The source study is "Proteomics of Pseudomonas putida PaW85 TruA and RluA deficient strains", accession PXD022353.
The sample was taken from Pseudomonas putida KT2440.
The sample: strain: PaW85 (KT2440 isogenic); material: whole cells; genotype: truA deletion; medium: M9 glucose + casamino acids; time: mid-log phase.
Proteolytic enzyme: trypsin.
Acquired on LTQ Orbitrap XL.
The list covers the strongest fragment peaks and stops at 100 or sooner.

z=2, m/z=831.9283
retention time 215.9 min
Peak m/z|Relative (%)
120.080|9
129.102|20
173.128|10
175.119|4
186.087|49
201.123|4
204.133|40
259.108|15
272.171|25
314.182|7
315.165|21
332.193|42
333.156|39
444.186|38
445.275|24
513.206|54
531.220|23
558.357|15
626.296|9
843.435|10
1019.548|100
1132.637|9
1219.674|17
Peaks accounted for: 120.080 -> Imm-F, 129.102 -> y1-H2O, 173.128 -> int. SI-CO, 186.087 -> int. GQ, 201.123 -> int. SI, 204.133 -> y2, 259.108 -> b2, 314.182 -> y3-H2O, 315.165 -> y3-NH3, 332.193 -> y3, 333.156 -> int. FGQ, 444.186 -> b4, 445.275 -> y4, 513.206 -> b5-H2O, 531.220 -> b5, 558.357 -> y5, 626.296 -> b6-H2O, 1019.548 -> y9, 1132.637 -> y10, 1219.674 -> y11
Best hit: (pyro)-QFGQSIGEFQLIQGK
How sure: 99%
PTMs: cyclisation to pyroglutamate on the N-terminus; Mass error: +0.4 ppm; Cleavages seen: 8 of 14; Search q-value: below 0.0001; From protein: Isovaleryl-CoA dehydrogenase, mitochondrial (ivd, Q88FM5); Position in protein: 275-289; Organism: Pseudomonas putida; Observed mass: 1661.842 Da; Order not shown by the fragments: Q1-F2, G3-Q4, G7-Q10, G14-K15